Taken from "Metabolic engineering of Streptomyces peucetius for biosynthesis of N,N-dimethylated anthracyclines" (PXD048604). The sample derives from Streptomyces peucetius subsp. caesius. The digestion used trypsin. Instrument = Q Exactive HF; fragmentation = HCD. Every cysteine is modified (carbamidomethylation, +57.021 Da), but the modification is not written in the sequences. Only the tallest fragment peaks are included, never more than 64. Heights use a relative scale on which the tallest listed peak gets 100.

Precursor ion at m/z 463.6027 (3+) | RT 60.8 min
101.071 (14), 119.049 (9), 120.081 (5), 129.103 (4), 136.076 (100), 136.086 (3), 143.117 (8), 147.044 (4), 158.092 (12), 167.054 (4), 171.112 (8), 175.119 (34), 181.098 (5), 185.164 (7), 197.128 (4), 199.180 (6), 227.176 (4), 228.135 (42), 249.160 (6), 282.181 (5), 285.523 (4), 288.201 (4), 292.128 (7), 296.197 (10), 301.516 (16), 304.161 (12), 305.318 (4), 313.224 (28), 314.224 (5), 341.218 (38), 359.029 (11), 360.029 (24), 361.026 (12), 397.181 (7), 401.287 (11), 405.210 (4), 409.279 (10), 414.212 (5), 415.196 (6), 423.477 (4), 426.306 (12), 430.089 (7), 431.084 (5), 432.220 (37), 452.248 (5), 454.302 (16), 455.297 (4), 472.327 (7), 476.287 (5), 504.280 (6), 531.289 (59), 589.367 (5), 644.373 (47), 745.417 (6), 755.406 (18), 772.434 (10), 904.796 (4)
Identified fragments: [(175.119, "y1 +R"), (304.161, "y2 +E"), (432.220, "y3 +Q"), (531.289, "y4 +V"), (644.373, "y5 +L"), (772.434, "y6 +Q"), (171.112, "b2 +LG"), (228.135, "b3 +G"), (341.218, "b4 +L"), (454.302, "b5 +L"), (745.417, "b7 +YQ"), (158.092, "y1-NH3"), (414.212, "y3-H2O"), (415.196, "y3-NH3"), (755.406, "y6-NH3"), (143.117, "a2"), (313.224, "a4"), (426.306, "a5"), (199.180, "LL-CO internal"), (227.176, "LL internal"), (292.128, "YQ internal"), (405.210, "LYQ internal"), (504.280, "YQLV internal"), (101.071, "imm(Q)"), (136.076, "imm(Y)")]
Proposed peptide: LGGLLYQLVQER [almost certain, 99%]
Formula: C63H105N17O18
Cleavages seen: 10 of 11
Protein's organism: Streptomyces peucetius